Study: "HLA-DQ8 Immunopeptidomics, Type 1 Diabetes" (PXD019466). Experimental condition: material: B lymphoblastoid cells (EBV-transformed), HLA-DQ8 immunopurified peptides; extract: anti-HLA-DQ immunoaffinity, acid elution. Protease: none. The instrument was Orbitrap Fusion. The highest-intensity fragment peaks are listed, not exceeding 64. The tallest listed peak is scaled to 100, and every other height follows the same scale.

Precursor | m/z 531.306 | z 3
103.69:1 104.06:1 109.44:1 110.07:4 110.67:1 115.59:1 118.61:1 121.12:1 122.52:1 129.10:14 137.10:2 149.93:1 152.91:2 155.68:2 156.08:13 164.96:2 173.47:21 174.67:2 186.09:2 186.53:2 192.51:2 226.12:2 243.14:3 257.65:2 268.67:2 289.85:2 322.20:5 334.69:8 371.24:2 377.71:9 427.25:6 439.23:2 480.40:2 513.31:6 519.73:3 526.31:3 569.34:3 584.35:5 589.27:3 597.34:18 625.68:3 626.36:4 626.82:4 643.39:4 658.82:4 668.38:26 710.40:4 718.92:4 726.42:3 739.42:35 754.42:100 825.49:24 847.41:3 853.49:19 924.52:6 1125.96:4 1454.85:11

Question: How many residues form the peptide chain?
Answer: Its length is 15 residues.

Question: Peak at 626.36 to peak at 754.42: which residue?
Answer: The spacing of 128.06 matches glutamine (Q), whose residue mass is 128.06.

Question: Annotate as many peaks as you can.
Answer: 156.08 -> y1, 597.34 -> y5, 668.38 -> y6, 334.69 -> y6^2+, 739.42 -> y7, 569.34 -> b5, 626.36 -> b6, 754.42 -> b7, 377.71 -> b7^2+, 853.49 -> b8, 427.25 -> b8^2+, 924.52 -> b9, 718.92 -> b14^2+, 710.40 -> b14-17^2+, 825.49 -> a8, 186.09 -> GQ internal, 243.14 -> NK internal, 110.07 -> imm(H)

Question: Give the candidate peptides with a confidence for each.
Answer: LDRIAGQVAAANKKH (0.99)

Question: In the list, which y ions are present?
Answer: y1, y5, y6 and y7.

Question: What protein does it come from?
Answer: Small ribosomal subunit protein eS19 (RPS19, P39019), residues 131 to 145.

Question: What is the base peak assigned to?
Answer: Ion b7 is the peak at m/z 754.42: the first 7 residues (LDRIAGQ), charge 1+.

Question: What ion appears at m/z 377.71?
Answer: The ion b7^2+ gives the peak at m/z 377.71; it corresponds to the first 7 residues (LDRIAGQ), charge 2+.